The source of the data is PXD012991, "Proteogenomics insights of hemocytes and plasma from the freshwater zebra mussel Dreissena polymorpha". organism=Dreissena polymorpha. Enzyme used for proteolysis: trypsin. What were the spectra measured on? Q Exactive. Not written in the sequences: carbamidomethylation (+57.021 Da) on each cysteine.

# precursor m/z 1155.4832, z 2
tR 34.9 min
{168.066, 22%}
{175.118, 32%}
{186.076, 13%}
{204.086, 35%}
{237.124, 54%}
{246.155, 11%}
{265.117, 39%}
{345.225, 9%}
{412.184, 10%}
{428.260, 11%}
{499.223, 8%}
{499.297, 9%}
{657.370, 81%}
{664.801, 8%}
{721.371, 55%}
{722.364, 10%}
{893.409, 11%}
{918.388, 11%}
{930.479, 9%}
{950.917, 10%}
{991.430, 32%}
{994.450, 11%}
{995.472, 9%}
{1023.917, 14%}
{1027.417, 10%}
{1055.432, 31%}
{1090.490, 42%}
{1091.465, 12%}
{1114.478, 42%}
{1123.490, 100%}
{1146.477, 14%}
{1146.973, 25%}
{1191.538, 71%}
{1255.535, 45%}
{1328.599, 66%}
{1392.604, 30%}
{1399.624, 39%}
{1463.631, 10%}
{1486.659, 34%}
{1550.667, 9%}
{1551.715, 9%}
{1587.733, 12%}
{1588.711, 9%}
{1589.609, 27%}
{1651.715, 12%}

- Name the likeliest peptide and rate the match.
  TYFSCTSAHTCTGDGTAM(+15.99)VAR
Estimated confidence: confident
Runners-up: none close

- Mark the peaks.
  * 175.118 = y1+
* 237.124 = a2+
* 246.155 = y2+
* 265.117 = b2+
* 345.225 = y3+
* 412.184 = b3+
* 428.260 = y4-CH4SO+
* 499.223 = b4+
* 499.297 = y5-CH4SO+
* 657.370 = y7-CH4SO+
* 721.371 = y7+
* 893.409 = y9+
* 994.450 = y10+
* 1023.917 = b19-H2O++
* 1055.432 = b9+
* 1090.490 = y11-CH4SO+
* 1146.477 = precursor-H2O++
* 1146.973 = precursor-NH3++
* 1191.538 = y12-CH4SO+
* 1255.535 = y12+
* 1328.599 = y13-CH4SO+
* 1392.604 = y13+
* 1463.631 = y14+
* 1486.659 = y15-CH4SO+
* 1550.667 = y15+
* 1589.609 = b14+
* 1651.715 = y16+

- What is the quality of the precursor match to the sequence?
  The error is +0.3 ppm, given a calculated m/z of 1155.4828.

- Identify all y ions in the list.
  y1, y2, y3, y7, y9, y10, y12, y13, y14, y15 and y16.